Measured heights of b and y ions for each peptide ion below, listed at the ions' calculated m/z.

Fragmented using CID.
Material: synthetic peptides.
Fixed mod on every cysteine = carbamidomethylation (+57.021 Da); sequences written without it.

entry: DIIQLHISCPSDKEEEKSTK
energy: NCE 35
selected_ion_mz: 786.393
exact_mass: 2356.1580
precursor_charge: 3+
mz_values: [229.118, 232.147, 248.160, 335.193, 342.202, 361.190, 417.248, 463.287, 470.261, 489.759, 540.779, 547.272, 583.345, 589.305, 592.330, 639.315, 690.335, 719.330, 720.404, 721.373, 754.382, 762.846, 818.904, 819.388, 833.488, 850.415, 883.425, 887.917, 920.520, 944.459, 947.946, 978.510, 1008.489, 1011.994, 1065.031, 1080.551, 1093.537, 1106.034, 1121.573, 1177.603, 1180.569, 1264.635, 1277.622, 1379.662, 1437.653, 1507.757, 1524.685, 1637.769, 1765.843]
intensity_values: [3, 1, 2, 6, 7, 2, 1, 9, 8, 12, 3, 2, 10, 3, 15, 23, 5, 18, 29, 27, 81, 42, 7, 33, 18, 13, 14, 100, 10, 56, 13, 14, 35, 9, 39, 8, 4, 7, 1, 1, 2, 2, 7, 8, 1, 2, 3, 1, 1]
label: ["b2", "y4^2", "y2", "y3", "b3", "y6^2", "b7^2", "y4", "b4", "y8^2", "b9^2", "y9^2", "b5", "b10^2", "y5", "y11^2", "b12^2", "y12^2", "b6", "y6", "b13^2", "y13^2", "b14^2", "y14^2", "b7", "y7", "b15^2", "y15^2", "b8", "y16^2", "b16^2", "y8", "y17^2", "b17^2", "y18^2", "b9", "y9", "b19^2", "y19^2", "b10", "y10", "b11", "y11", "b12", "y12", "b13", "y13", "y14", "b15"]

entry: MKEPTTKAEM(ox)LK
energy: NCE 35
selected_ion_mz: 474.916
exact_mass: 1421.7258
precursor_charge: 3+
mz_values: [147.113, 195.096, 204.120, 260.143, 260.197, 294.147, 304.160, 344.670, 368.207, 389.185, 407.232, 408.718, 418.731, 444.236, 469.255, 486.238, 508.758, 517.781, 536.275, 582.275, 582.302, 587.286, 607.312, 638.817, 646.350, 688.333, 735.407, 816.428, 836.455, 887.466, 937.502, 1016.508, 1034.555, 1163.543, 1163.598]
intensity_values: [1, 1, 1, 14, 14, 1, 2, 1, 3, 21, 3, 3, 5, 9, 15, 2, 12, 71, 5, 85, 85, 2, 21, 5, 100, 3, 3, 1, 2, 1, 1, 1, 3, 1, 1]
label: ["y1", "b3^2", "y3^2", "b2", "y2", "b5^2", "y5^2", "b6^2", "y6^2", "b3", "y3", "b7^2", "y7^2", "b8^2", "y8^2", "b4", "b9^2", "y9^2", "y4", "b10^2", "y10^2", "b5", "y5", "b11^2", "y11^2", "b6", "y6", "b7", "y7", "b8", "y8", "b9", "y9", "b10", "y10"]

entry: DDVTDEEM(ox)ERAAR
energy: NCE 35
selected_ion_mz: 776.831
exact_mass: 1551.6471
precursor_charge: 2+
mz_values: [231.061, 246.156, 317.193, 330.130, 375.190, 431.177, 439.711, 473.294, 504.232, 546.204, 561.746, 602.337, 612.270, 618.738, 661.804, 675.247, 719.317, 749.372, 804.289, 878.415, 1007.457, 1080.367, 1122.484, 1223.532, 1236.469, 1307.506, 1378.543]
intensity_values: [1, 1, 7, 4, 4, 5, 5, 19, 55, 5, 3, 6, 6, 2, 100, 10, 81, 10, 2, 1, 1, 4, 2, 3, 5, 1, 8]
label: ["b2", "y2", "y3", "b3", "y6^2", "b4", "y7^2", "y4", "y8^2", "b5", "y9^2", "y5", "y10^2", "b10^2", "y11^2", "b6", "y12^2", "y6", "b7", "y7", "y8", "b9", "y9", "y10", "b10", "b11", "b12"]

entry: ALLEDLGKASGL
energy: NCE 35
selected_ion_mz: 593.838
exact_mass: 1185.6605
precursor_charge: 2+
mz_values: [185.128, 189.123, 276.155, 298.213, 323.200, 347.193, 420.745, 427.255, 445.235, 456.263, 475.287, 499.779, 501.777, 528.290, 532.309, 542.282, 558.319, 645.393, 655.366, 712.388, 760.420, 840.483, 889.463, 911.520, 998.552, 1002.547, 1055.573]
intensity_values: [5, 9, 6, 7, 3, 11, 2, 16, 4, 3, 14, 12, 29, 100, 58, 16, 3, 15, 33, 10, 34, 18, 21, 16, 38, 20, 17]
label: ["b2", "y2", "y3", "b3", "y7^2", "y4", "b8^2", "b4", "y9^2", "b9^2", "y5", "b10^2", "y10^2", "b11^2", "y6", "b5", "y11^2", "y7", "b6", "b7", "y8", "b8", "y9", "b9", "b10", "y10", "b11"]